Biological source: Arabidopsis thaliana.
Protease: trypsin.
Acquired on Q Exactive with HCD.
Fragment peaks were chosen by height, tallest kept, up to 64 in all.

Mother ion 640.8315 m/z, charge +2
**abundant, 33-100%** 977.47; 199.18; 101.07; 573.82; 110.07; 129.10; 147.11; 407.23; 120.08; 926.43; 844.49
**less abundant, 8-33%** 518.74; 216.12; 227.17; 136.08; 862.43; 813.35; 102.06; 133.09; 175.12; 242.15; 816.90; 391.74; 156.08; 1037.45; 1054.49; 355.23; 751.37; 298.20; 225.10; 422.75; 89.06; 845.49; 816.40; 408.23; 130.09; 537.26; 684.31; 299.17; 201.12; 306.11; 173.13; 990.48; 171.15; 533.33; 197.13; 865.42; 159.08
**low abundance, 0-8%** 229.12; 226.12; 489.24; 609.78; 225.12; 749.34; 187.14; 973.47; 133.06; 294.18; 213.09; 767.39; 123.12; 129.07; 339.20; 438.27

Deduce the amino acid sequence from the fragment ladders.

The precursor ion (m/z 640.8315, charge 2+) has a neutral mass of 1279.648 Da.

y series, C-terminal end first, starting from the mass of water plus a proton (19.018):
y1 147.11: +128.09 = K
y2 294.18: +147.07 = F
y3 408.23: +114.05 = N
y4 537.26: +129.03 = E
y5 684.31: +147.05 = M(+15.99)
y6 813.35: +129.04 = E
y7 926.43: +113.08 = L/I
y8 1054.49: +128.06 = Q
From the final y ion to the full peptide (MH+): 226.17 = a gap consistent with L/I + L/I

For the b series, read from the N-terminus and start from a proton (1.007):
b2 227.17: +226.16 = a gap consistent with L/I + L/I
b3 355.23: +128.06 = Q

Sequence with mass gaps: (226.16 Da)QLEM(+15.99)ENFK. Each L may be isoleucine.

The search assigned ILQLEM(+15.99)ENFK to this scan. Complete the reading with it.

226.16: IL, 226.168 by calculation
Peptide mass: 1279.648 Da (calculated).

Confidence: secure
Fragment assignments: 101.07 (Imm-Q); 102.06 (Imm-E); 120.08 (Imm-F); 129.10 (y1-H2O); 130.09 (y1-NH3); 147.11 (y1); 199.18 (a2); 227.17 (b2); 294.18 (y2); 355.23 (b3); 408.23 (y3); 518.74 (y8-H2O++); 537.26 (y4); 684.31 (y5); 813.35 (y6); 862.43 (y7-CH4SO); 926.43 (y7); 990.48 (y8-CH4SO); 1037.45 (y8-NH3); 1054.49 (y8)